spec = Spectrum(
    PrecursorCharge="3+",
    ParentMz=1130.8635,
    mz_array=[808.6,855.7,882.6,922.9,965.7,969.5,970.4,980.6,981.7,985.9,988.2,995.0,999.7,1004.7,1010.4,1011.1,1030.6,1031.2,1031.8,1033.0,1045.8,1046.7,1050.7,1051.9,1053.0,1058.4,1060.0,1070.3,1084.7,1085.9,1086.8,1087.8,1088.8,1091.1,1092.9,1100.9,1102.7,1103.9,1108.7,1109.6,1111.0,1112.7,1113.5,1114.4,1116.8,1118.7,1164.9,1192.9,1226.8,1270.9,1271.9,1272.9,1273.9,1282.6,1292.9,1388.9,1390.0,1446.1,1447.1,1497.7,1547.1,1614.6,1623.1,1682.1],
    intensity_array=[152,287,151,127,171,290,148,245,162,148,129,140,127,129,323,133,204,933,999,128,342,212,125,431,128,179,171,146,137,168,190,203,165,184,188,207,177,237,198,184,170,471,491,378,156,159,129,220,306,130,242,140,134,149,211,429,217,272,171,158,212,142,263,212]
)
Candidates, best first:
  ISYLDDESSKDDELAYTGPVFGELDENLQK: 0.90
Modifications: none; Monoisotopic mass: 3389.5675 Da; Precursor error: +0.4 ppm; Taxon: Selaginella moellendorffii
Peak identities:
855.7 → y15²⁺
1045.8 → y9
1046.7 → y9 iso1
1050.7 → b19²⁺
1192.9 → y10
1388.9 → y12
1390.0 → y12 iso1
1446.1 → y13
1447.1 → y13 iso1
1497.7 → b13
1547.1 → y14
1623.1 → b29²⁺
1682.1 → b15

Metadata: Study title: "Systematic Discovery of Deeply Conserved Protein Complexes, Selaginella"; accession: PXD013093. The sample under study is from Selaginella moellendorffii. Sample conditions: run type: fraction series; material: green tissue; extract: native protein extract, size exclusion chromatography; fraction: SEC fraction 05. Protein cleavage by trypsin. Data were collected on Orbitrap Fusion Lumos. Fragments were measured at unit resolution, so match them within 0.5 m/z.